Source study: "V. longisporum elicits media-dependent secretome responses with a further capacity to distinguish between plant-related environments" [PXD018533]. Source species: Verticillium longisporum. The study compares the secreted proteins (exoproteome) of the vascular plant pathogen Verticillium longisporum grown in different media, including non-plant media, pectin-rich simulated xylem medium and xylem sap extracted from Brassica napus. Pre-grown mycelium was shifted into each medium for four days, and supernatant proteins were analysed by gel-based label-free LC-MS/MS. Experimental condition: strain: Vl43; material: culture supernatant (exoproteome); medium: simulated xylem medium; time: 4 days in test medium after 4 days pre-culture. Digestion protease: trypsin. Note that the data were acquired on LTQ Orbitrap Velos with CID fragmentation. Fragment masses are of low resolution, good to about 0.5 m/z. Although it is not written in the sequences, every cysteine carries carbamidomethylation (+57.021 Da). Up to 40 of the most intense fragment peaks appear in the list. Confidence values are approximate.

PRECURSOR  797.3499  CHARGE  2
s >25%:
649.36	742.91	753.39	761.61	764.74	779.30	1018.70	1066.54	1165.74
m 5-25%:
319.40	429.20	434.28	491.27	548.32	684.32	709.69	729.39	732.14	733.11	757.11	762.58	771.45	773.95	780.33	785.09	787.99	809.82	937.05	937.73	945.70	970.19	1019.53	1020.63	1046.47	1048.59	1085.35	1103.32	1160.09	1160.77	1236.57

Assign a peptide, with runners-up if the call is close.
{"SAQAAVEQCTGGDSGR": "99%"}

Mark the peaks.
319.40: y3, 429.20: b5, 434.28: y4, 491.27: y5, 548.32: y6, 649.36: y7, 945.70: b9, 1046.47: b10, 1066.54: y10, 1160.77: b12, 1165.74: y11, 1236.57: y12

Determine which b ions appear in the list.
b5, b9, b10 and b12.

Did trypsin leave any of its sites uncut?
None.

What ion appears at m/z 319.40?
Peak m/z 319.40 -> y3: the last 3 residues (SGR), charge 1+.

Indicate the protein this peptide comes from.
Mannan endo-1,6-alpha-mannosidase (HYQ45_014619, A0A8I3AIC2), residues 348 to 363 (shared; other genes: 1).